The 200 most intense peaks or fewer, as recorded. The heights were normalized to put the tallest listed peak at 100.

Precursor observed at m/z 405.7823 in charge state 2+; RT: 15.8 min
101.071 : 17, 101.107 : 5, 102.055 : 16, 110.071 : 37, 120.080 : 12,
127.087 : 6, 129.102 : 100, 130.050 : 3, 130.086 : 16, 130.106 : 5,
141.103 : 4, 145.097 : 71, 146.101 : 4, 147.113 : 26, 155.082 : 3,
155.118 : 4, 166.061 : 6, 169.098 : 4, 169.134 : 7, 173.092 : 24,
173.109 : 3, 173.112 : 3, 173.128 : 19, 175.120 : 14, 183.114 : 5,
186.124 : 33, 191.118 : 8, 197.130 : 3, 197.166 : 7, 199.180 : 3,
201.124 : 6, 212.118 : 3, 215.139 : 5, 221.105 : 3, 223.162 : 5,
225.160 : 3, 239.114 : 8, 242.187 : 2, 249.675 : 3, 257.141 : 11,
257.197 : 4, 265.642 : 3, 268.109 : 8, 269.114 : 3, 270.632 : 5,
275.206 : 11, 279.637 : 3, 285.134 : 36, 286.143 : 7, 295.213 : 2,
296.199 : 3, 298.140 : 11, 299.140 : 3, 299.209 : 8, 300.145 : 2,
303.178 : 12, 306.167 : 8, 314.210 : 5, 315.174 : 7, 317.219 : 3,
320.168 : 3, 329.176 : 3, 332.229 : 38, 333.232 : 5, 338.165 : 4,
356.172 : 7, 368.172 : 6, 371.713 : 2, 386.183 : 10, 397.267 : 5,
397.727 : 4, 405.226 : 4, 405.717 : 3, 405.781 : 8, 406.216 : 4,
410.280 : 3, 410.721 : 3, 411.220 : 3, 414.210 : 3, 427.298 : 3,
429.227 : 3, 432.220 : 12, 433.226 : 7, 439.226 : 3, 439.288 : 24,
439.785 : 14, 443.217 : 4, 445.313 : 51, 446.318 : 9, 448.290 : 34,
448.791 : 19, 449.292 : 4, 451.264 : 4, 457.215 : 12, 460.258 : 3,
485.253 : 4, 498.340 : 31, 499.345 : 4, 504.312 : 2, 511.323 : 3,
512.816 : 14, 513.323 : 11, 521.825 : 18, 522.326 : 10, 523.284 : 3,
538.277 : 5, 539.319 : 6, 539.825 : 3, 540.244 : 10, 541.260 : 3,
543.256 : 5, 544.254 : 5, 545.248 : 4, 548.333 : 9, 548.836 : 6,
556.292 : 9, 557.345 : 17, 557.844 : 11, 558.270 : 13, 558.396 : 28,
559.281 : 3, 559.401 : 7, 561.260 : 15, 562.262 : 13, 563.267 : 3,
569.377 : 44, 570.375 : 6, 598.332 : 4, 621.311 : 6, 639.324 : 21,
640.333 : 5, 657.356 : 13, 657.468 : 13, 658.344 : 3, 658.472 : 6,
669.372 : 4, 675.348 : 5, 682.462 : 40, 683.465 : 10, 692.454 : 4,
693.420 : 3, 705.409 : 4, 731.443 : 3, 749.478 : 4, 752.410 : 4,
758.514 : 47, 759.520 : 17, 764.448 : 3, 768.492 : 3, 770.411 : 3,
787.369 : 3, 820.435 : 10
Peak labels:
m/z 569.377: y5
m/z 682.462: y6
m/z 498.340: y4
m/z 175.120: y1
m/z 683.465: y6 M+1
m/z 405.781: precursor++
m/z 397.267: precursor-NH3++
m/z 101.107: a1
m/z 499.345: y4 M+1
m/z 197.130: b4-NH3++
m/z 225.160: b2-NH3
m/z 410.280: b4
m/z 249.675: y4++
m/z 296.199: b3-NH3
m/z 242.187: b2
m/z 295.213: b3-H2O
Putative IDs:
#1 KLAPLIR, fairly high, 90%
Modifications: none
Molecular formula: C38H71N11O8
Backbone bonds with an ion: 5 of 6
Species: Akkermansia muciniphila
Neutral mass: 809.550 Da
Another precursor seems to contribute: TAFHTVILGKK, 3+, precursor 405.58. Ions: y1 147.113, b2 173.092, y2 275.206, y3 332.229, y4 445.313, b5 558.270, y5 558.396, y6 657.468, y7 758.514

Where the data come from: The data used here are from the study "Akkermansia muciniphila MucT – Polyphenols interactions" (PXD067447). The sample was prepared from Akkermansia muciniphila ATCC BAA-835. Conditions of this sample: strain: MucT (ATCC BAA-835); material: cells; medium: basal medium; treatment: vehicle control; time: 12 h. Digestion protease: trypsin. Which instrument and fragmentation? Orbitrap Exploris 480 and HCD.